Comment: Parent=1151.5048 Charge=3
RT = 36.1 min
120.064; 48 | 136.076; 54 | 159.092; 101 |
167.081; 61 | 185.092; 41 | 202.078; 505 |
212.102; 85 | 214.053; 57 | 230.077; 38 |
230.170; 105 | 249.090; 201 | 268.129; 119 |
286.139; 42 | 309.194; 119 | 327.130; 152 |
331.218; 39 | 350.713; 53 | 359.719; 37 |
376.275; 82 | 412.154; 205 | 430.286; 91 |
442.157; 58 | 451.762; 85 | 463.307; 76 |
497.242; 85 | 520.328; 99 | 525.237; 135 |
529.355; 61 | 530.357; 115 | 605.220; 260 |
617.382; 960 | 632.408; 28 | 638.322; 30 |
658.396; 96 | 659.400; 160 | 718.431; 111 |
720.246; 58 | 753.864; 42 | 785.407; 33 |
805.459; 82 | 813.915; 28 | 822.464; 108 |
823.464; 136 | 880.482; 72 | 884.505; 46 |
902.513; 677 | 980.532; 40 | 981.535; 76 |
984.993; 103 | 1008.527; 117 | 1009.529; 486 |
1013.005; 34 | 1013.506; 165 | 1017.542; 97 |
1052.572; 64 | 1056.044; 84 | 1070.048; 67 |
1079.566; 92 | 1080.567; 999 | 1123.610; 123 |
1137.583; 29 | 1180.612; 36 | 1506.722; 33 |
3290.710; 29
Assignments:
m/z 617.38: y4
m/z 902.51: y7
m/z 605.22: PNDYD internal
m/z 412.15: b3
m/z 249.09: b2
m/z 327.13: DPN internal
m/z 525.24: b4
m/z 268.13: PST-H2O internal
m/z 309.19: y4++
m/z 718.43: y5
m/z 230.17: whole tag
m/z 159.09: imm(W)
m/z 520.33: y3
m/z 1017.54: y8
m/z 497.24: a4
m/z 451.76: y7++
m/z 805.46: y6
m/z 376.28: y1
m/z 463.31: y2
m/z 442.16: DPND internal
m/z 136.08: imm(Y)
m/z 350.71: y5-H2O++
m/z 884.51: y7-H2O
m/z 753.86: y12++
m/z 286.14: PST internal
m/z 185.09: b2-CH4SO
m/z 230.08: DGG internal
m/z 359.72: y5++
m/z 1180.61: y9
m/z 1506.72: y12
m/z 638.32: b5
Best candidate: TM(+15.99)YIISGDDEFDGGGWADPNDYDPSTPGSK(+229.16) [strong, 90%]
Mods: oxidation on M2 and a TMT 6/10/11-plex tag on K30
Elemental formula: C147[13C]4H215N34[15N]O56S
Matched intensity: 50%
Cleavages seen: 14 of 29
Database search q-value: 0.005
From protein: OmpA family protein (EU348_05915, A0A411DK75)
Protein positions: 224-253

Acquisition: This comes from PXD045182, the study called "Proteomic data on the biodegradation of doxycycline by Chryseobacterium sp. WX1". Sample: Chryseobacterium sp. P567. Sample details: strain: WX1; material: cells; time: 24 h; medium: doxycycline degradation medium. Cleavage enzyme: trypsin. MS instrument: Orbitrap Exploris 480 | fragmentation: HCD.